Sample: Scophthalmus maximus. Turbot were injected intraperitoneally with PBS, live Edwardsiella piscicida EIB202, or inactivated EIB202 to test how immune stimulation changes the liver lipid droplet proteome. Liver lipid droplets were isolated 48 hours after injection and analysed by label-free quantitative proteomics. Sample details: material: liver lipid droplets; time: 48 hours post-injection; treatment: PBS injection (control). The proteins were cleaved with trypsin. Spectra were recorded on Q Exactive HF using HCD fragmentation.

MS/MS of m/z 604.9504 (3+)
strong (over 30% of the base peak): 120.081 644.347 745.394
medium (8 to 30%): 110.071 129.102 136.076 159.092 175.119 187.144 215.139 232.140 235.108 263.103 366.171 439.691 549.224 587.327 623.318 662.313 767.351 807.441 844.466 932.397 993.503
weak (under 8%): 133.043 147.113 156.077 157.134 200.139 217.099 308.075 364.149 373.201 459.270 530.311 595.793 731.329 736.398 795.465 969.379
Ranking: {"FDTANLC[Carbamidomethyl]M[Oxidation]VTGGANLGR": 0.99}
PTMs: carbamidomethylation on C7 and oxidation on M8
Formula: C74H121N23O26S2
Theoretical neutral mass: 1811.8295 Da
Matched intensity: 69%
Bond coverage: 12 of 16
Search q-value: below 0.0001
Explained peaks:
* 644.347 = y7
* 745.394 = y8
* 120.081 = immonium F
* 587.327 = y6
* 263.103 = b2
* 844.466 = y9
* 235.108 = a2
* 662.313 = b6
* 175.119 = y1
* 232.140 = y2
* 549.224 = b5
* 767.351 = y15-17^2+
* 969.379 = b8
* 364.149 = b3
* 459.270 = y4
* 530.311 = y5
* 133.043 = immonium C(cam)
* 373.201 = y8^2+
* 308.075 = C[Carbamidomethyl]M[Oxidation] internal